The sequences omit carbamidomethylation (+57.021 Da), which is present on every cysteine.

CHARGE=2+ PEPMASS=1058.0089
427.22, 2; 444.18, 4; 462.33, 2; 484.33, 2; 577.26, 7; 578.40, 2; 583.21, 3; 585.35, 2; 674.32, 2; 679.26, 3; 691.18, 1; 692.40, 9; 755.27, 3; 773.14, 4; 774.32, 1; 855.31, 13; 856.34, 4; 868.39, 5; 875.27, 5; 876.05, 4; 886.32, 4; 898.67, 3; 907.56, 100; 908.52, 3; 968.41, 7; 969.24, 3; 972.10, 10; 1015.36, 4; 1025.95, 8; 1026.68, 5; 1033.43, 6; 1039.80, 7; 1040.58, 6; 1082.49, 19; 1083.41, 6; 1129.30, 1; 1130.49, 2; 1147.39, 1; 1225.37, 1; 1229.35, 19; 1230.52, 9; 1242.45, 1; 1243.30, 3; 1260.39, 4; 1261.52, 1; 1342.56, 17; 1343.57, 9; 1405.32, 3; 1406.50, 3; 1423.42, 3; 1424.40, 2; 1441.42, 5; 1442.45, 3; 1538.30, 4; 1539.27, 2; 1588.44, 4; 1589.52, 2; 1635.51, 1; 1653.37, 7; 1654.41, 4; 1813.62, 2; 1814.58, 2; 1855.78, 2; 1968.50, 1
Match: ATEPQM[Oxidation]VLFNLYDDW[Oxidation]LK
Estimated confidence: 85%
Runners-up: another sequence or form (15%)
Formula: C97H143N21O30S; Bond coverage: 11 of 16; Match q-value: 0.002; Source protein: Pre-mRNA-processing-splicing factor 8 (PRPF8, Q6P2Q9); Residues: 1909-1925; Species: Homo sapiens; Neutral mass: 2114.003 Da
Marked peaks:
* 444.18 = y3-H2O
* 462.33 = y3
* 577.26 = y4
* 578.40 = y4 M+1
* 692.40 = y5
* 755.27 = b7-H2O
* 773.14 = b7
* 774.32 = b7 M+1
* 855.31 = y6
* 856.34 = y6 M+1
* 868.39 = b8-H2O
* 886.32 = b8
* 907.56 = y14++
* 968.41 = y7
* 969.24 = y7 M+1
* 972.10 = y15++
* 1015.36 = b9-H2O
* 1033.43 = b9
* 1082.49 = y8
* 1083.41 = y8 M+1
* 1130.49 = b10-NH3
* 1147.39 = b10
* 1229.35 = y9
* 1230.52 = y9 M+1
* 1342.56 = y10
* 1343.57 = y10 M+1
* 1855.78 = b15

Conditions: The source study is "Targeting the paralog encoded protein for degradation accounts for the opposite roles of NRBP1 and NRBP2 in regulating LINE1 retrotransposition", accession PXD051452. Species: Homo sapiens. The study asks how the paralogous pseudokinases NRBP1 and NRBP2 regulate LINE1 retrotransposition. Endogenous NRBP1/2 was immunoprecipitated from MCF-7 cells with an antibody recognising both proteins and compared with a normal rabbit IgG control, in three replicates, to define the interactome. Recorded for this sample: strain: MCF-7; material: cells; extract: immunoprecipitate, in-gel trypsin digest. The proteins underwent trypsin digestion. The fragment scans are low resolution (about ±0.5 m/z).